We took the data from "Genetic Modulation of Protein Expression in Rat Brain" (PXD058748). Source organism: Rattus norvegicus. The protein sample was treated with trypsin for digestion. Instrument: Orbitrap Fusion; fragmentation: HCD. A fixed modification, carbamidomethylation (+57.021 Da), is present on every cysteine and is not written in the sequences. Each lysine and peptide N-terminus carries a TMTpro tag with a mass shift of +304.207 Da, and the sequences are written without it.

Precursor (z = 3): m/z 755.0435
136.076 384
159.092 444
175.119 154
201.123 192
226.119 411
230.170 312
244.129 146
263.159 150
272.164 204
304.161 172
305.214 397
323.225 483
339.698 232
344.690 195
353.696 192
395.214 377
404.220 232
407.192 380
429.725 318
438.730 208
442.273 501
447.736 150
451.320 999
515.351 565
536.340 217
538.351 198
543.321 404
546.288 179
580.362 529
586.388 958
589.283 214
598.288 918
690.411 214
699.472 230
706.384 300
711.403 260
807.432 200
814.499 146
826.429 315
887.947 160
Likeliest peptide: HTYTSWDLEDMEK
Match confidence: 99%
Mods: only the fixed ones
Molecular formula: C88[13C]14H153N19[15N]4O32S
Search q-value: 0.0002
Order not shown by the fragments: W6-D7, L8-E9
Ions assigned: 136.076: immonium Y | 159.092: immonium W | 263.159: b2-H2O++ | 272.164: b2++ | 305.214: tag ion | 344.690: b3-H2O++ | 353.696: b3++ | 395.214: b4-H2O++ | 404.220: b4++ | 438.730: b5-H2O++ | 442.273: b1 | 447.736: b5++ | 451.320: y1 | 543.321: b2 | 580.362: y2 | 589.283: b7-H2O++ | 598.288: b7++ | 706.384: b3 | 711.403: y3 | 807.432: b4 | 826.429: y4